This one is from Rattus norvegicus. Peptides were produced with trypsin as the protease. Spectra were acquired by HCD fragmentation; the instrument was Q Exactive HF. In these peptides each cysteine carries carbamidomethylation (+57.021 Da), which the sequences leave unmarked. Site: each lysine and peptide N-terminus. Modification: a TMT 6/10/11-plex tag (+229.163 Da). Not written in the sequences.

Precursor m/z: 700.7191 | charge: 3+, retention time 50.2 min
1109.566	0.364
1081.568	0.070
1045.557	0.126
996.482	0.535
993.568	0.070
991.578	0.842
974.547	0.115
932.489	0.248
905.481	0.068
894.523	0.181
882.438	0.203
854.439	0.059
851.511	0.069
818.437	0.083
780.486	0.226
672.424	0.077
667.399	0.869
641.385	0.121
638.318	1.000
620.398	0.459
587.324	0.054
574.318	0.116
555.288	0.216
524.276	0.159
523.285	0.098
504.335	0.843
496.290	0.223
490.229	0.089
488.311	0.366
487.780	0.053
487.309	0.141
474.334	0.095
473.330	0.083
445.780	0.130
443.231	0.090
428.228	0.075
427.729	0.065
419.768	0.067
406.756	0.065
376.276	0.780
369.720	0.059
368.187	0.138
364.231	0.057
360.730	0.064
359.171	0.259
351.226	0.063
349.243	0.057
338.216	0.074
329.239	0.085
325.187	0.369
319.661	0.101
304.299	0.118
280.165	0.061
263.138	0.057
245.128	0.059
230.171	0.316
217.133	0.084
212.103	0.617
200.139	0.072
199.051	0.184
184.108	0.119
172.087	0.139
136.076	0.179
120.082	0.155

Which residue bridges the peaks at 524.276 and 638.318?
Peak-to-peak difference 114.042; matches asparagine (N), residue mass 114.043.

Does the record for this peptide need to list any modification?
Yes (oxidation on M2).

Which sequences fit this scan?
* FM[Oxidation]NPFNLPNLYQK (0.99)

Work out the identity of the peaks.
120.082 is imm(F), 136.076 is imm(Y), 184.108 is internal-NP-CO, 212.103 is internal-NP, 217.133 is internal-PF-CO, 230.171 is cleaved tag, 245.128 is internal-PF, 325.187 is internal-NLP, 349.243 is a1, 359.171 is internal-NPF, 376.276 is y1, 487.309 is y2-NH3, 487.780 is y6-NH3²⁺, 496.290 is y6²⁺, 504.335 is y2, 524.276 is b2, 574.318 is b3-CH4SO, 638.318 is b3, 667.399 is y3, 780.486 is y4, 818.437 is b5-CH4SO, 854.439 is a5, 882.438 is b5, 894.523 is y5, 932.489 is b6-CH4SO, 974.547 is y6-NH3, 991.578 is y6, 996.482 is b6, 1081.568 is a7, 1109.566 is b7

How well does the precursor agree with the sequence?
Calculated m/z 700.7166 implies an error of +3.6 ppm.